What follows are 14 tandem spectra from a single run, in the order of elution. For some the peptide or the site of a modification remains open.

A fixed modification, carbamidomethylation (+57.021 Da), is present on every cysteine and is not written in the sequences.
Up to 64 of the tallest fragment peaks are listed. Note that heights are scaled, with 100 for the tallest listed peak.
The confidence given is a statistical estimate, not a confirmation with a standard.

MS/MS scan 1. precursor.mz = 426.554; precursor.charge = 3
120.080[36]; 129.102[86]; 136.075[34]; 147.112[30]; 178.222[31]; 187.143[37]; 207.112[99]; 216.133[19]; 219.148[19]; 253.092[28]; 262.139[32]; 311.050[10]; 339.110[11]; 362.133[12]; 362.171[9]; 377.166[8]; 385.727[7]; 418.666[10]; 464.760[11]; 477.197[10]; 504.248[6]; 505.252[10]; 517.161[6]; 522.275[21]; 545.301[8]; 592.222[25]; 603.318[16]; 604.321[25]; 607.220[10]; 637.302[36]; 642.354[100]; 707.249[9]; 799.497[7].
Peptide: SFDASKPIQER
Confidence: fairly confident, 90%
PTMs: none
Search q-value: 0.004
Observed mass: 1276.640 Da
Marked peaks: 120.080: imm F | 207.112: a2 | 385.727: y6^2 | 464.760: y8^2 | 522.275: y9^2 | 545.301: y4 | 642.354: y5

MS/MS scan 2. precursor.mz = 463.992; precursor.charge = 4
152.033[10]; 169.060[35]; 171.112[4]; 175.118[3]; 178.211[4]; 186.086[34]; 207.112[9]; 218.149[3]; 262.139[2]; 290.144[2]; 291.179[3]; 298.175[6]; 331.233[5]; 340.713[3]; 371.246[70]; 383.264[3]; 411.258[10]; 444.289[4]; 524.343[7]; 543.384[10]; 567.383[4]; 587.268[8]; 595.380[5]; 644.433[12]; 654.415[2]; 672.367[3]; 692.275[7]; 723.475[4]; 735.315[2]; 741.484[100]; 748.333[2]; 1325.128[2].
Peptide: ADRIEMARDDVHAVVR
Confidence: fairly confident, 90%
PTMs: none
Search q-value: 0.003
Observed mass: 1851.939 Da
Marked peaks: 169.060: b2-H2O | 175.118: y1 | 291.179: y5^2 | 340.713: y6^2 | 444.289: y4 | 587.268: b10^2
Looks chimeric with: GQPTVILAK/2 at m/z 463.79, with 186.086: b2 | 218.149: y2 | 331.233: y3 | 543.384: y5 | 644.433: y6 | 741.484: y7

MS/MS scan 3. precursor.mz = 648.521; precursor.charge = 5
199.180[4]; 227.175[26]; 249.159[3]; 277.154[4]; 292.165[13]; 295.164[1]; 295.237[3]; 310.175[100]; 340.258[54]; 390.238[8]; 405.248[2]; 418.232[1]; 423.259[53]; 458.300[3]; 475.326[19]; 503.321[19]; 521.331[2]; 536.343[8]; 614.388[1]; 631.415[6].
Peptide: not identified
Observed mass: 3237.569 Da

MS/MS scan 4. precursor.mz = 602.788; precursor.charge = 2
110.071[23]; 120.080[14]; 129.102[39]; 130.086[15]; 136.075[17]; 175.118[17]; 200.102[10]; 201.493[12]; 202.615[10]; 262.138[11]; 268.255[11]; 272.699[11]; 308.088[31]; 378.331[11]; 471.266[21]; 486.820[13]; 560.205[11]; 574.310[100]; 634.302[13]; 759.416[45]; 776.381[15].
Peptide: none found
Observed mass: 1203.561 Da

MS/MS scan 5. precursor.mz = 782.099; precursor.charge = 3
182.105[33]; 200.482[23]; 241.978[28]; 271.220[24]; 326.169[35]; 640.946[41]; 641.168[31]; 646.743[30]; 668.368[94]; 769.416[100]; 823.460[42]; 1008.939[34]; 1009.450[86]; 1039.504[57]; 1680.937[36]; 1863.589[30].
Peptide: no reliable match
Observed mass: 2343.275 Da

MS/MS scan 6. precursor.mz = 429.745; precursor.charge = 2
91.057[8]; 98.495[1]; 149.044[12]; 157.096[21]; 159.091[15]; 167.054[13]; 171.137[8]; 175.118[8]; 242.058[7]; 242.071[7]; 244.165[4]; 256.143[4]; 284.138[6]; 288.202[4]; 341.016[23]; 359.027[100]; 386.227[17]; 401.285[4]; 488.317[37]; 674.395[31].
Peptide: SPWSLLR
Confidence: confident, 98%
PTMs: none
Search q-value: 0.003
Observed mass: 857.475 Da
Marked peaks: 157.096: a2 | 159.091: imm W | 175.118: y1 | 256.143: internal PW-CO | 284.138: internal PW | 288.202: y2 | 386.227: y6^2 | 401.285: y3 | 488.317: y4 | 674.395: y5

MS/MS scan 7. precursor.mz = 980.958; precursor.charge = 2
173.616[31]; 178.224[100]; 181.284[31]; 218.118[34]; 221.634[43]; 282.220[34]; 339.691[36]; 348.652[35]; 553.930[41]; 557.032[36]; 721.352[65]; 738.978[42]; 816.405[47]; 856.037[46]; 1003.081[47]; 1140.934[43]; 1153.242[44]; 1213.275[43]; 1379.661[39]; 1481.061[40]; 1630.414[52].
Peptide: unknown
Observed mass: 1959.901 Da

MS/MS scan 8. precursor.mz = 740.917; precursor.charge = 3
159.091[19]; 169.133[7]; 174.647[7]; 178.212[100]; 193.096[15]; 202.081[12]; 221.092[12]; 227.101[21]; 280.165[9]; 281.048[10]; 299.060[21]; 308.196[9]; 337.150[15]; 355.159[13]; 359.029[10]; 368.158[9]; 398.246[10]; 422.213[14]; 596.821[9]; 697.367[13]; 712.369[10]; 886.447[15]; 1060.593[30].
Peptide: none found
Observed mass: 2219.729 Da

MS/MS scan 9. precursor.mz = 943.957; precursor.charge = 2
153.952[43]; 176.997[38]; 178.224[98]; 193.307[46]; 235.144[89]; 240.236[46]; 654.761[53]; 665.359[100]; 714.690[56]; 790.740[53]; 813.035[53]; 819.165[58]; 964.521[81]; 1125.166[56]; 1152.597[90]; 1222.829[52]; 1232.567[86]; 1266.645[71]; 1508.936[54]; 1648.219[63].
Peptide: VYDGWNSTWLTFIER
Confidence: fairly confident, 90%
PTMs: none
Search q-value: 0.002
Observed mass: 1885.899 Da
Marked peaks: 235.144: a2 | 665.359: y5 | 964.521: y7 | 1152.597: y9 | 1266.645: y10

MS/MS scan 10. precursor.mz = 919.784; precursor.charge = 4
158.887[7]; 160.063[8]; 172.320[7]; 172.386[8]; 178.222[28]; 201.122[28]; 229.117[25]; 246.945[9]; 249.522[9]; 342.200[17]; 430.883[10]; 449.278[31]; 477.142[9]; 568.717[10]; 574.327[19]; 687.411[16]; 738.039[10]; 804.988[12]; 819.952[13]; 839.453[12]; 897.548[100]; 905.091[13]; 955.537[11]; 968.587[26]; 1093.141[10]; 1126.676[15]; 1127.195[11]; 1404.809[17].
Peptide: EVIVTNTLPITEDKRFPQLTVLSIAPLLANTIR
Confidence: tentative, 60%
Observed mass: 3675.107 Da
Marked peaks: 201.122: a2 | 229.117: b2 | 342.200: b3 | 449.278: y8^2 | 574.327: y5 | 687.411: y6 | 897.548: y8 | 968.587: y9

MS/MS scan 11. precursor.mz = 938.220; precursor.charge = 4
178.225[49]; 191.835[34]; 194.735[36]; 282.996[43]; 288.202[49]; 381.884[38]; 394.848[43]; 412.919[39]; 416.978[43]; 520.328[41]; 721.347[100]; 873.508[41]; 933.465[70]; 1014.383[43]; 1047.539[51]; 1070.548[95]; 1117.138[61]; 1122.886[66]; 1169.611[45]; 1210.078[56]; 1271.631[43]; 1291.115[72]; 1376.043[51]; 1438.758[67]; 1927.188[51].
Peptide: no reliable match
Observed mass: 3748.851 Da

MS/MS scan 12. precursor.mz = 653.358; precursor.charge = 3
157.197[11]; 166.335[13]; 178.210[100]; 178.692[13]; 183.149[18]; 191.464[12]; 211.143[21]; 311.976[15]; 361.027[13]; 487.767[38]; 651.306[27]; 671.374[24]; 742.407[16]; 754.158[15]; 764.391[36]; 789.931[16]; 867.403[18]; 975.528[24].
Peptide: LPVFDVLAEPLIANGFDK
Confidence: fairly confident, 90%
PTMs: none
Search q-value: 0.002
Observed mass: 1957.052 Da
Marked peaks: 183.149: a2 | 211.143: b2 | 487.767: y9^2 | 651.306: y6 | 671.374: b6 | 764.391: y7

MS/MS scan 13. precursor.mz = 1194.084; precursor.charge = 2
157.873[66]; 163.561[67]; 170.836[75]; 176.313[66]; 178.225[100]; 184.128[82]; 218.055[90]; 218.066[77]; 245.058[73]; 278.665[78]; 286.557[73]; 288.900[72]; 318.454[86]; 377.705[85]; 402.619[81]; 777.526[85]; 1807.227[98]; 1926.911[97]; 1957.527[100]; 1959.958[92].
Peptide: unknown
Observed mass: 2386.153 Da

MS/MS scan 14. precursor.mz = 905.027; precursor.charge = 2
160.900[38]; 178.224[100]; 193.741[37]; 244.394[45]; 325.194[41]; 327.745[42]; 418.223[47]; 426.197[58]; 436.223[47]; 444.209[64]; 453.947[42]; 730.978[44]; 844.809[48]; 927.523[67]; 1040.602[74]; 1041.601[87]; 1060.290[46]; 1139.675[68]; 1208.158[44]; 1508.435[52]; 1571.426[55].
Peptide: SGALDIIVIDSVAALVPR
Confidence: tentative, 60%
Observed mass: 1808.039 Da
Marked peaks: 426.197: b5-H2O | 444.209: b5 | 927.523: y9 | 1040.602: y10 | 1041.601: y10 iso1 | 1139.675: y11

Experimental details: The sample was taken from Mycolicibacterium smegmatis. Sample details: material: cells; genotype: ApeB-FLAG; treatment: anhydrotetracycline induction; dose: 10 ng/mL anhydrotetracycline; time: stationary phase (24 h); medium: Middlebrook 7H9 with 0.2% glycerol and 0.05% Tween 80; extract: anti-FLAG immunoprecipitation eluate. Digest: trypsin. Setup: Orbitrap Fusion Lumos, HCD.